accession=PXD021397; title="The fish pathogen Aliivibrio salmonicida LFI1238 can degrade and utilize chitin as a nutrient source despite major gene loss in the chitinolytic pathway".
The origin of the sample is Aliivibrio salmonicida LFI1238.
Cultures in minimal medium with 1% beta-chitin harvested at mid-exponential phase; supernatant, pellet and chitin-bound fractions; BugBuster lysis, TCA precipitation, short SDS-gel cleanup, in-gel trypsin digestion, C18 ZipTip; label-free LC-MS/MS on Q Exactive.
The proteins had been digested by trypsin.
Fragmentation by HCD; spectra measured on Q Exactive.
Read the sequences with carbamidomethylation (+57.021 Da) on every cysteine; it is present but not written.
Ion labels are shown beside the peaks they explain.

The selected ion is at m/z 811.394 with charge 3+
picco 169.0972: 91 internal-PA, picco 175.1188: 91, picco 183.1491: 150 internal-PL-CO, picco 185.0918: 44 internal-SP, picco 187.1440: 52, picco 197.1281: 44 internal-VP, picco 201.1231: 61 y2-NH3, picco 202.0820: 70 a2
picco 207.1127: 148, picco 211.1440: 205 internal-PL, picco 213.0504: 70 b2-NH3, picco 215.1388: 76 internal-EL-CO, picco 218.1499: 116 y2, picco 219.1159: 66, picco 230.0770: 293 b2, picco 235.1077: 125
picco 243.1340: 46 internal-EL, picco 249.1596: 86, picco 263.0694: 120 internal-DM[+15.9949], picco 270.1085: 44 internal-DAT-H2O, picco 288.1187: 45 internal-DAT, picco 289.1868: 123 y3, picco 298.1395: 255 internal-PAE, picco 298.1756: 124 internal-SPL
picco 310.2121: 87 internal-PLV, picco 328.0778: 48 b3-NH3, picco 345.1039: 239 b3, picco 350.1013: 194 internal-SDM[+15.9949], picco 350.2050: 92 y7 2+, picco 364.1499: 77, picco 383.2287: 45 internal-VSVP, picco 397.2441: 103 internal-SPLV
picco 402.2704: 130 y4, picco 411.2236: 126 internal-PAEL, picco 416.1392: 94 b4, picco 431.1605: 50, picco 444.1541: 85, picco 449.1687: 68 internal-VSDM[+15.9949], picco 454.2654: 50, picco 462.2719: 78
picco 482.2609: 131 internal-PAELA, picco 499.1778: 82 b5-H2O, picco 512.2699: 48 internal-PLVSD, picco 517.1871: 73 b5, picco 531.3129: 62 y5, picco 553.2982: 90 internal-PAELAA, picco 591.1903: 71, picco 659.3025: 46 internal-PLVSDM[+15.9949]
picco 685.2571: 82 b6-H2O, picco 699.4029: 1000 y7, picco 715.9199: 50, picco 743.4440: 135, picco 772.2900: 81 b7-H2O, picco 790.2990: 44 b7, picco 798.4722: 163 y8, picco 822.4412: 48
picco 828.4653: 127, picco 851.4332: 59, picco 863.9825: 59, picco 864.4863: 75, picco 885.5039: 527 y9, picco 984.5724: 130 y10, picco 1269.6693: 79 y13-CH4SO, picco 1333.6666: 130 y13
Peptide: NDDATWSPLVSDM[+15.9949]VSVPAELAAK
Confidence: 99%
Modifications: oxidation on M13 | Explained intensity: 80% | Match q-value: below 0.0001 | Source protein: tRNA threonylcarbamoyladenosine biosynthesis protein TsaB (VSAL_I0910, B6EI13) | Taxon: Aliivibrio salmonicida | Neutral mass: 2431.160 Da